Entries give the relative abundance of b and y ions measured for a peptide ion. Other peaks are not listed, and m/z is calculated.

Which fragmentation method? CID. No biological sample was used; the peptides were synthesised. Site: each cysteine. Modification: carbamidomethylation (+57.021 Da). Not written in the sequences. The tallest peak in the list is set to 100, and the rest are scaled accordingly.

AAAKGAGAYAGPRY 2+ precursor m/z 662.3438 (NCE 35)
342.214 3 b4
381.201 3 b9²⁺
399.235 4 b5
416.719 1 b10²⁺
435.235 4 y3
463.230 1 y9²⁺
470.272 10 b6
491.741 2 y10²⁺
492.257 14 y4
493.756 2 b12²⁺
527.294 6 b7
555.788 38 y11²⁺
563.294 19 y5
571.807 11 b13²⁺
591.307 39 y12²⁺
598.331 15 b8
626.825 9 y13²⁺
726.357 14 y6
761.394 4 b9
797.394 8 y7
832.431 7 b10
854.416 38 y8
889.453 3 b11
925.453 18 y9
982.474 100 y10
1110.569 3 y11
1181.606 1 y12

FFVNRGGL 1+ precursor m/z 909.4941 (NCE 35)
295.144 16 b2
394.213 7 b3
402.246 7 y4
508.255 8 b4
516.289 9 y5
615.357 10 y6
664.357 100 b5
721.378 11 b6
762.426 9 y7
778.399 21 b7

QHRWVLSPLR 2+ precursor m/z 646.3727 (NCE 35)
288.203 15 y2
342.724 4 y6²⁺
385.256 35 y3
422.226 19 b3
454.248 15 b7²⁺
472.288 50 y4
502.775 42 b8²⁺
513.814 35 y8²⁺
559.317 19 b9²⁺
582.343 69 y9²⁺
585.372 54 y5
608.305 31 b4
684.440 31 y6
707.374 12 b5
820.458 27 b6
870.520 100 y7
907.490 12 b7
1026.621 4 y8
1117.626 73 b9

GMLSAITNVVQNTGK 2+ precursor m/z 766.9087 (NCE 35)
302.153 3 b3
305.182 9 y3
389.185 4 b4
419.225 28 y4
460.222 12 b5
537.301 1 y10²⁺
547.283 44 y5
573.307 22 b6
616.336 6 y12²⁺
646.352 63 y6
672.878 15 y13²⁺
674.354 21 b7
738.398 5 y14²⁺
745.420 22 y7
788.397 4 b8
859.463 55 y8
887.466 29 b9
960.511 100 y9
986.534 30 b10
1073.595 47 y10
1114.593 28 b11
1144.632 15 y11
1228.635 11 b12
1231.664 13 y12
1329.683 16 b13
1386.705 4 b14

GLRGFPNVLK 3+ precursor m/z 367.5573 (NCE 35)
130.602 1 y2²⁺
147.113 4 y1
260.197 12 y2
266.156 32 b5²⁺
285.684 100 y5²⁺
314.682 31 b6²⁺
327.214 3 b3
359.265 18 y3
371.703 6 b7²⁺
421.238 19 b8²⁺
465.780 13 y8²⁺
473.308 17 y4
477.780 3 b9²⁺
531.304 47 b5
570.361 43 y5
628.357 1 b6
742.399 2 b7

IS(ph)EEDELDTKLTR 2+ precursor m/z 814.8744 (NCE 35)
276.167 11 y2
281.090 4 b2
389.251 32 y3
423.756 10 y7²⁺
488.277 3 y8²⁺
517.346 38 y4
539.175 10 b4
545.791 1 y9²⁺
610.312 19 y10²⁺
618.393 97 y5
654.202 16 b5
674.833 100 y11²⁺
677.295 2 b11²⁺
727.819 3 b12²⁺
733.420 42 y6
758.332 43 y12²⁺
783.244 24 b6
846.504 29 y7
896.328 8 b7
975.547 57 y8
1011.355 27 b8
1090.574 14 y9
1112.403 7 b9
1219.616 16 y10
1240.498 4 b10
1353.582 3 b11
1454.630 5 b12

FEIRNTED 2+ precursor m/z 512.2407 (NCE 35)
263.087 4 y2
277.118 57 b2
364.135 5 y3
374.185 2 y6²⁺
381.201 9 b6²⁺
390.202 7 b3
438.707 2 y7²⁺
445.722 100 b7²⁺
478.178 4 y4
546.303 9 b4
634.279 21 y5
660.346 7 b5
747.363 75 y6
761.394 24 b6
876.406 4 y7
890.437 22 b7

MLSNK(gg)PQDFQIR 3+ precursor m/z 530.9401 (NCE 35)
245.132 8 b2
288.203 2 y2
332.164 1 b3
416.262 4 y3
452.238 28 y7²⁺
457.232 3 b7²⁺
514.745 7 b8²⁺
563.330 6 y4
573.307 6 y8²⁺
630.328 6 y9²⁺
673.844 100 y10²⁺
678.357 9 y5
688.345 7 b5
730.386 15 y11²⁺
785.397 1 b6
806.416 1 y6
903.468 6 y7